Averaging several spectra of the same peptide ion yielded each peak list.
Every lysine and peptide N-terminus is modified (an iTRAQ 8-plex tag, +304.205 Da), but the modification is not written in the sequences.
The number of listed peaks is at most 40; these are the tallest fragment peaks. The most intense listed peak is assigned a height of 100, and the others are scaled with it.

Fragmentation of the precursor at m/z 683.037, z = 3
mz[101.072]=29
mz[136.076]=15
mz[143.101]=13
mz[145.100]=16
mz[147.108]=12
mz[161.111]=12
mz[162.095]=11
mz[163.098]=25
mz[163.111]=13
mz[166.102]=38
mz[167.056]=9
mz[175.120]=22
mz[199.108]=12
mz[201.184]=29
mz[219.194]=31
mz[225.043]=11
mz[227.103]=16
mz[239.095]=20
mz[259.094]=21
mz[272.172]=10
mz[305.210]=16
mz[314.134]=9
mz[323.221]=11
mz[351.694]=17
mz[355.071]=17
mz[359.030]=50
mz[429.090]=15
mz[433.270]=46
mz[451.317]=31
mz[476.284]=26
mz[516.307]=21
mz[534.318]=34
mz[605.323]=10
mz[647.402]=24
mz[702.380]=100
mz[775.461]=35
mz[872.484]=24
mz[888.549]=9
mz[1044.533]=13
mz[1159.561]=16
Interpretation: QTIQLN(deam)GN(deam)GIPESITR, 99%
Molecular formula: C80[13C]7H147N24[15N]O31; Monoisotopic mass: 2046.0900 Da
Fragment assignments:
mz[101.072]=29 (immonium Q)
mz[136.076]=15 (?)
mz[143.101]=13 (?)
mz[145.100]=16 (?)
mz[147.108]=12 (?)
mz[161.111]=12 (?)
mz[162.095]=11 (?)
mz[163.098]=25 (?)
mz[163.111]=13 (?)
mz[166.102]=38 (?)
mz[167.056]=9 (?)
mz[175.120]=22 (y1)
mz[199.108]=12 (internal PE-CO)
mz[201.184]=29 (?)
mz[219.194]=31 (?)
mz[225.043]=11 (?)
mz[227.103]=16 (internal PE)
mz[239.095]=20 (?)
mz[259.094]=21 (?)
mz[272.172]=10 (?)
mz[305.210]=16 (cleaved tag)
mz[314.134]=9 (internal PES)
mz[323.221]=11 (?)
mz[351.694]=17 (y6^2)
mz[355.071]=17 (?)
mz[359.030]=50 (?)
mz[429.090]=15 (?)
mz[433.270]=46 (b1)
mz[451.317]=31 (?)
mz[476.284]=26 (y4)
mz[516.307]=21 (b2-H2O)
mz[534.318]=34 (b2)
mz[605.323]=10 (y5)
mz[647.402]=24 (b3)
mz[702.380]=100 (y6)
mz[775.461]=35 (b4)
mz[872.484]=24 (y8)
mz[888.549]=9 (b5)
mz[1044.533]=13 (y10)
mz[1159.561]=16 (y11)

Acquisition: Sample organism: Escherichia coli. The method of fragmentation was HCD.